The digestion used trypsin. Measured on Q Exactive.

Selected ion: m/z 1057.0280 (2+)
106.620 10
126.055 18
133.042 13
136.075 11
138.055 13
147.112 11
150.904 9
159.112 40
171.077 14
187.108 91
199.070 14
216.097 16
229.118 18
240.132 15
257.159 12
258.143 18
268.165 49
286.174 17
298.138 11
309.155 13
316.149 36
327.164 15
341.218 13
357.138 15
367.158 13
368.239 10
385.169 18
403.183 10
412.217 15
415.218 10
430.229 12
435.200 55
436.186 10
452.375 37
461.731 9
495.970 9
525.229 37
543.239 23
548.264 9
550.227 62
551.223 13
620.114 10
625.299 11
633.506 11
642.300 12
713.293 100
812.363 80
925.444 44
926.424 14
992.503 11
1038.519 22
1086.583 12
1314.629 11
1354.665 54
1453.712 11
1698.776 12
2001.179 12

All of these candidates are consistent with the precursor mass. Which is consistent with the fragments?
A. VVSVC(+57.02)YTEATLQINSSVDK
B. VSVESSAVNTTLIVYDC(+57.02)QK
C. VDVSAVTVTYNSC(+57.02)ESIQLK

VSVESSAVNTTLIVYDC(+57.02)QK (B).

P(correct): 0.99
Identified fragments: 713.293 y5 | 187.108 b2 | 812.363 y6 | 550.227 y4 | 435.200 y3 | 1354.665 y11 | 268.165 b3-H2O | 925.444 y7 | 159.112 a2 | 316.149 int SVE | 1038.519 y8 | 258.143 y2-NH3 | 229.118 int VE | 286.174 b3 | 216.097 int NT | 133.042 imm. C(cam) | 430.229 int NTTL | 642.300 b7-H2O | 257.159 y2-H2O | 298.138 int SVE-H2O | 147.112 y1 | 136.075 imm. Y | 415.218 b4 | 403.183 int SVES